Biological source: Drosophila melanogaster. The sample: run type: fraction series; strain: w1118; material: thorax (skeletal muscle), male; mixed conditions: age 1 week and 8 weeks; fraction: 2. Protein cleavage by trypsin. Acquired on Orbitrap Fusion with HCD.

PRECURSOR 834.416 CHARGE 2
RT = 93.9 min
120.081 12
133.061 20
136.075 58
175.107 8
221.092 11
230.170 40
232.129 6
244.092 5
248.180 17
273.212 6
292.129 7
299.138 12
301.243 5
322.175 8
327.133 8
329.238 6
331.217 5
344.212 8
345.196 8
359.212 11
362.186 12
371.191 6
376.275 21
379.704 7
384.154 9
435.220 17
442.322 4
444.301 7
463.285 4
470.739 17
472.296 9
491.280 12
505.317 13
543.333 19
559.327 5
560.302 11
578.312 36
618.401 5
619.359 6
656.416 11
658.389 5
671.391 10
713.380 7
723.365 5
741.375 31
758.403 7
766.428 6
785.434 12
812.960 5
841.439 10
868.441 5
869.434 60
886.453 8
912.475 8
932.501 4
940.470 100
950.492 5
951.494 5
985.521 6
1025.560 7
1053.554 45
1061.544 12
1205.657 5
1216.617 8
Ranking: {"[+229.1629]-NFSYQALYYGVN": "99%"}
Modifications: a TMT 6/10/11-plex tag on the N-terminus; Calculated mass: 1666.8194 Da; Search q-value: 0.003; Source protein: GEO07745p1 (BcDNA:RE41194, Q9VWT7); Observed mass: 1666.817 Da; Order not shown by the fragments: Y9-G10
Explained peaks: y1 +N at 133.061, y2 +V at 232.129, b1 +[+229.1629]-N at 344.212, b2 +F at 491.280, b3 +S at 578.312, b4 +Y at 741.375, b5 +Q at 869.434, b6 +A at 940.470, b7 +L at 1053.554, b8 +Y at 1216.617, b3-H2O at 560.302, b4-H2O at 723.365, a2 at 463.285, a4 at 713.380, a5 at 841.439, a6 at 912.475, a7 at 1025.560, int YG at 221.092, int YQ at 292.129, int YY-CO at 299.138, int YY at 327.133, int YYG at 384.154, imm(F) at 120.081, imm(Y) at 136.075, tag ion at 230.170